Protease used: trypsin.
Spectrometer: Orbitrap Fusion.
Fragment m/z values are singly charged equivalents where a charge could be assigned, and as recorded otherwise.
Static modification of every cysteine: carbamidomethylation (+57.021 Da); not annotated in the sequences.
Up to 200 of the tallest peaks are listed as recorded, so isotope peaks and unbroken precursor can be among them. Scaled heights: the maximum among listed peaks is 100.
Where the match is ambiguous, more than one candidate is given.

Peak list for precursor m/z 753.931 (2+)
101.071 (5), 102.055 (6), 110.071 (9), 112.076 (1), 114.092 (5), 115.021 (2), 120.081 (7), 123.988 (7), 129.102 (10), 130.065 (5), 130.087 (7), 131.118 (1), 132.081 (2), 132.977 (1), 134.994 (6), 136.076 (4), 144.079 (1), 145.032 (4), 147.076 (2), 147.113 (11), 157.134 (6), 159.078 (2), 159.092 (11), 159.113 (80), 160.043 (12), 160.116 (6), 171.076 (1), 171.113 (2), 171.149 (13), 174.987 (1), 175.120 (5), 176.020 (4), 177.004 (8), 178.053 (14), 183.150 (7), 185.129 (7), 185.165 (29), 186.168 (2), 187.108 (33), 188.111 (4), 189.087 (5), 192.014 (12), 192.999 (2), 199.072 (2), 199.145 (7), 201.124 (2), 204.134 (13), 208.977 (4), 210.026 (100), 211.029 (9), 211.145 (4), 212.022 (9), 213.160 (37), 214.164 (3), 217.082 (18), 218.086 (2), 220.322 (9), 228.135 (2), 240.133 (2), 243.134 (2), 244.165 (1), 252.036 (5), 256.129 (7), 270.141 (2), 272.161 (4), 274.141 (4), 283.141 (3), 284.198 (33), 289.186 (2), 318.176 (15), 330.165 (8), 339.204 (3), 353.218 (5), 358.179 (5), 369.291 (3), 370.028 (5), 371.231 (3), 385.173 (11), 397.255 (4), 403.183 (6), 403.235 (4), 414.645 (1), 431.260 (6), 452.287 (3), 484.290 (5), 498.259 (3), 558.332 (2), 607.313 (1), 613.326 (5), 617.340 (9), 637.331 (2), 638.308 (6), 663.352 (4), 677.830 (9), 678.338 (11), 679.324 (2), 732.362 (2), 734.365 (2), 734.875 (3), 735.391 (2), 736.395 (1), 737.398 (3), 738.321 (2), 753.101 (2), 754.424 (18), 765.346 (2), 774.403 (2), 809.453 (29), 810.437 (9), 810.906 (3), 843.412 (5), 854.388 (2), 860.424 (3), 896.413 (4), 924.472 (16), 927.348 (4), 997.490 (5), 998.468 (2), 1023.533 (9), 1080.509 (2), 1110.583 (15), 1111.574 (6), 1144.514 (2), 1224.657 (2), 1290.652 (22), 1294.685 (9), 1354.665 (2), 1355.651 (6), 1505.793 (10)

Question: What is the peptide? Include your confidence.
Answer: VLALSVDPVESHLK (near certain, 99%)

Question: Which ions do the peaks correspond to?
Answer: imm(E) (102.055), imm(H) (110.071), y1-18 (129.102), y1-17 (130.087), y1 (147.113), a2 (185.165), a2 isotope (186.168), b2 (213.160), b2 isotope (214.164), int ALS (272.161), b3 (284.198), int ALSV (371.231), y3 (397.255), y4 (484.290), y5 (613.326), y7 (809.453), y8 (924.472), y9 (1023.533), b11 (1110.583), y12 (1294.685)

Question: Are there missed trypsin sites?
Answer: No missed cleavages.

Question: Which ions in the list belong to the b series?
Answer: b2, b3 and b11.

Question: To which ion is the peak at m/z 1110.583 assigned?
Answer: The ion observed at m/z 1110.583 is b11. It represents the first 11 residues (VLALSVDPVES), charge 1+.

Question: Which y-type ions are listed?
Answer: y1, y3, y4, y5, y7, y8, y9 and y12.